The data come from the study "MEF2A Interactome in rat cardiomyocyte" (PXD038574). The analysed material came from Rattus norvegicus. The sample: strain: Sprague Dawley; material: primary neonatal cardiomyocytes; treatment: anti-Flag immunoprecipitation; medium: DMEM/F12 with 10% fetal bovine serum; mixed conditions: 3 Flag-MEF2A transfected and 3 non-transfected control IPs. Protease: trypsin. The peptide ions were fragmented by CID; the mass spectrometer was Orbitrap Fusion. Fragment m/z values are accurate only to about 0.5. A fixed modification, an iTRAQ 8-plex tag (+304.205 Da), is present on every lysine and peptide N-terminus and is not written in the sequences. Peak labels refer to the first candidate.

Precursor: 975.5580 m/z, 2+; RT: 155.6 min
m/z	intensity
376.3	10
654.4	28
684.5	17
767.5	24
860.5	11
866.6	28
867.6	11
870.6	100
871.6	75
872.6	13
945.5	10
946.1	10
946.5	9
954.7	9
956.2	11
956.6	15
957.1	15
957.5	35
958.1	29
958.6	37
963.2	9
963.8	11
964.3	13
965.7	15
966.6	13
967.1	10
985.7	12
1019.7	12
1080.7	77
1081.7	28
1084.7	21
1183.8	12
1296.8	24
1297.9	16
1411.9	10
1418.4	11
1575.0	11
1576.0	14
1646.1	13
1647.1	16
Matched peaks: 684.5: y6+ | 870.6: y7+ +W | 985.7: y8+ +D | 1084.7: y9+ +V | 1183.8: y10+ +V | 1296.8: y11+ +L | 1411.9: y12+ +D | 1575.0: y13+ +Y | 376.3: b1+ +A | 654.4: b3+ +YD | 767.5: b4+ +L | 866.6: b5+ +V | 965.7: b6+ +V | 1080.7: b7+ +D | 867.6: b5+ M+1 | 1081.7: b7+ M+1 | 1297.9: y11+ M+1 | 1576.0: y13+ M+1
Candidate peptides:
1. AYDLVVDWPVTLVR - firm, 99%
Modifications: only the fixed ones
Chemical formula: C85[13C]7H144N21[15N]O24
Precursor mass error: +4.4 ppm
Backbone bonds with an ion: 8 of 13
Taxon: Rattus norvegicus